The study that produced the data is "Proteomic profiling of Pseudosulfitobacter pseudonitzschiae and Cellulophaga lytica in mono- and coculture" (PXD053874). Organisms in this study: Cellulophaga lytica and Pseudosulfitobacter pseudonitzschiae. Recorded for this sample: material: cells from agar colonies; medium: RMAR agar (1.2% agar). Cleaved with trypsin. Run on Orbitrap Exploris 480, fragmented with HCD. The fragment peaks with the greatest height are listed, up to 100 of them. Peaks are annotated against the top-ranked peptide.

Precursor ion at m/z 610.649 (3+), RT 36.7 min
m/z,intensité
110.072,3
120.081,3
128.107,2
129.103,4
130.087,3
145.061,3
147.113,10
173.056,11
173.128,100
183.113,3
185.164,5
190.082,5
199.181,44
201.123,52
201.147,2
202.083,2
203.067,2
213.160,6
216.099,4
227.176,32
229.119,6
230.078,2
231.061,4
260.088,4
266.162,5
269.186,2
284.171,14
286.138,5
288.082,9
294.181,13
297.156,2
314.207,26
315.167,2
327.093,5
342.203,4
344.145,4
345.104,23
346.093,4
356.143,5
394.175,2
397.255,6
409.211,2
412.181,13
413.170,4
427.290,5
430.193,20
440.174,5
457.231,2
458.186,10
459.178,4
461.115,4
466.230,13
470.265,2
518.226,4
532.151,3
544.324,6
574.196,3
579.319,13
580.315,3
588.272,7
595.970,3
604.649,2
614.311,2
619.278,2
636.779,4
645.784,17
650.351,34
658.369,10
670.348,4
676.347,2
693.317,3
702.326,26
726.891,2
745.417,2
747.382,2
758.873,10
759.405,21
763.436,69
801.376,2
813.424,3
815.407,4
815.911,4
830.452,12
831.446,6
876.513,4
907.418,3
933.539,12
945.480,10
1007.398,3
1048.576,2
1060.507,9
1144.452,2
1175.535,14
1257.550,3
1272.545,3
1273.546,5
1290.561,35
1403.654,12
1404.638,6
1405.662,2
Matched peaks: 147.113 y1; 284.171 y2; 397.255 y3; 544.324 y4; 658.369 y5; 830.452 y7; 945.480 y8; 1060.507 y9; 1175.535 y10; 588.272 y10^2; 1290.561 y11; 645.784 y11^2; 1403.654 y12; 702.326 y12^2; 758.873 y13^2; 815.407 y14^2; 201.123 b2; 314.207 b3; 427.290 b4; 129.103 y1-18; 130.087 y1-17; 266.162 y2-18; 813.424 y7-17; 1272.545 y11-18; 636.779 y11-18^2; 693.317 y12-18^2; 183.113 b2-18; 173.128 a2; 604.649 precursor-18^3; 199.181 IL-28 internal; 203.067 DD-28 internal; 216.099 TN internal; 227.176 IL internal; 229.119 ID internal; 231.061 DD internal; 342.203 LID internal; 344.145 IDD internal; 457.231 LIDD internal; 461.115 DDDD internal; 110.072 H immonium; 120.081 F immonium; 815.911 y14^2+i; 1273.546 y11-18+i
Proposed peptides:
#1 SILLIDDDDATNFLHK (very high, 99%)
Modifications: none
Calculated monoisotopic mass: 1828.9207 Da
Share of listed intensity explained: 57%
Observed mass: 1828.925 Da